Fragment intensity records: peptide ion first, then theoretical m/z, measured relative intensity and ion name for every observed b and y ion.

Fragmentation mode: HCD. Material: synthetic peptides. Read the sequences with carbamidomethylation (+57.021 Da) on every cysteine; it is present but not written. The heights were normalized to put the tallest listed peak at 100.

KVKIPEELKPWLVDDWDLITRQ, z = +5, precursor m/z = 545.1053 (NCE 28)
147.0764  3% <y1>
228.1707  2% <b2>
259.1583  9% <y4++>
303.1775  5% <y2>
315.7003  7% <y5++>
348.2262  1% <b6++>
356.2656  3% <b3>
404.2252  100% <y3>
412.7475  2% <b7++>
469.2895  2% <b8++>
469.3497  10% <b4>
487.9658  3% <b12+++>
517.3093  82% <y4>
520.9886  5% <b13+++>
533.3370  5% <b9++>
559.3309  9% <b14+++>
581.8633  1% <b10++>
597.6732  28% <b15+++>
630.3933  30% <y5>
659.6996  5% <b16+++>
674.9030  4% <b11++>
698.0420  16% <b17+++>
731.4450  14% <b12++>
745.4203  11% <y6>
780.9792  20% <b13++>
824.4876  1% <b7>
838.4927  9% <b14++>
896.0062  33% <b15++>
937.5717  2% <b8>
989.0458  2% <b16++>
1046.5593  19% <b17++>
1065.6666  2% <b9>

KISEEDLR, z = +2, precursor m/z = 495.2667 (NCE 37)
175.1190  16% <y1>
242.1863  5% <b2>
288.2030  100% <y2>
403.2299  6% <y3>
532.2725  9% <y4>
661.3151  6% <y5>
702.3304  4% <b6>
748.3472  83% <y6>
861.4312  33% <y7>

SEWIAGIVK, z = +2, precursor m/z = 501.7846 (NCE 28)
147.1128  10% <y1>
217.0819  42% <b2>
246.1812  7% <y2>
359.2653  2% <y3>
393.7473  13% <y7++>
403.1612  18% <b3>
416.2867  13% <y4>
487.3239  49% <y5>
516.2453  5% <b4>
600.4079  51% <y6>
644.3038  1% <b6>
786.4872  100% <y7>

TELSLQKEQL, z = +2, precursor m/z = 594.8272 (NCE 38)
132.1019  6% <y1>
231.0975  100% <b2>
260.1605  4% <y2>
344.1816  7% <b3>
389.2031  2% <y3>
431.2137  4% <b4>
517.2980  19% <y4>
645.3566  4% <y5>
758.4407  2% <y6>
845.4727  4% <y7>
929.4938  2% <b8>
958.5568  2% <y8>

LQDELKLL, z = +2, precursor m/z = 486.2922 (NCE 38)
132.1019  57% <y1>
242.1499  100% <b2>
245.1860  30% <y2>
357.1768  18% <b3>
373.2809  62% <y3>
420.7449  10% <b7++>
486.2195  25% <b4>
486.3650  13% <y4>
615.4076  5% <y5>
727.3985  13% <b6>
730.4345  12% <y6>
840.4825  10% <b7>
858.4931  5% <y7>

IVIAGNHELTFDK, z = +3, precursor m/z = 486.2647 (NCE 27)
147.1128  6% <y1>
213.1598  30% <b2>
262.1397  5% <y2>
326.2438  2% <b3>
409.2082  3% <y3>
445.2243  3% <y7++>
502.2458  2% <y8++>
510.2558  3% <y4>
530.7565  18% <y9++>
566.2751  45% <y10++>
622.8171  100% <y11++>
672.3513  16% <y12++>
752.3825  2% <y6>
889.4414  2% <y7>
1060.5059  3% <y9>
1131.5430  2% <y10>